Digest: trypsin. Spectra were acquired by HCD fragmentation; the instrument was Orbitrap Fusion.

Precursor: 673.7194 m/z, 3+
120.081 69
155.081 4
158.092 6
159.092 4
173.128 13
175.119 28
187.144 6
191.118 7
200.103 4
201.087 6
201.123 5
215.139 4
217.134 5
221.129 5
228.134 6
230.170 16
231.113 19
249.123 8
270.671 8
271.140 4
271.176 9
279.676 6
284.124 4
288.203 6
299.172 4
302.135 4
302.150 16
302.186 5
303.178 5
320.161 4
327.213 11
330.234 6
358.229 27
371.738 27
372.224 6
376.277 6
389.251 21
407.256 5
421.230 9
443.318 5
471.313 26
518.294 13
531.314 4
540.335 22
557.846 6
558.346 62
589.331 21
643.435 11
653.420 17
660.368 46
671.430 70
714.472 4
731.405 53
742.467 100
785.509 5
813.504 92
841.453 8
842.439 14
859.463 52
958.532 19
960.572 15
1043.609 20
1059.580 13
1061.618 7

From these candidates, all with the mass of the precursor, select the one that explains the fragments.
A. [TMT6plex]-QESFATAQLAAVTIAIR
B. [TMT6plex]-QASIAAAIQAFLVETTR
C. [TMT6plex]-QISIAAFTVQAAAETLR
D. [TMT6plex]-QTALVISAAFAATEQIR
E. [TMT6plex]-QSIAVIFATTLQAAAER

C, peptide [TMT6plex]-QISIAAFTVQAAAETLR. The counts of b and y ions that match are 3 for A, 4 for B, 18 for C, 4 for D and 5 for E.

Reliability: 99%
Assigned peaks:
* 175.119 = y1 +R
* 288.203 = y2 +L
* 389.251 = y3 +T
* 518.294 = y4 +E
* 589.331 = y5 +A
* 660.368 = y6 +A
* 731.405 = y7 +A
* 859.463 = y8 +Q
* 958.532 = y9 +V
* 1059.580 = y10 +T
* 358.229 = b1 +[TMT6plex]-Q
* 471.313 = b2 +I
* 558.346 = b3 +S
* 671.430 = b4 +I
* 742.467 = b5 +A
* 813.504 = b6 +A
* 960.572 = b7 +F
* 1061.618 = b8 +T
* 158.092 = y1-NH3
* 271.176 = y2-NH3
* 372.224 = y3-NH3
* 841.453 = y8-H2O
* 842.439 = y8-NH3
* 421.230 = y8-H2O++
* 540.335 = b3-H2O
* 653.420 = b4-H2O
* 1043.609 = b8-H2O
* 330.234 = a1
* 443.318 = a2
* 643.435 = a4
* 714.472 = a5
* 785.509 = a6
* 173.128 = internal-IS-CO
* 187.144 = internal-TL-CO
* 200.103 = internal-QA
* 201.087 = internal-AE
* 201.123 = internal-IS
* 215.139 = internal-TL
* 221.129 = internal-FT-CO
* 228.134 = internal-VQ
* 231.113 = internal-FT-H2O
* 249.123 = internal-FT
* 271.140 = internal-QAA
* 284.124 = internal-AET-H2O
* 299.172 = internal-VQA
* 302.135 = internal-AET
* 302.150 = internal-AFT-H2O
* 320.161 = internal-AFT
* 120.081 = F immonium
* 230.170 = cleaved tag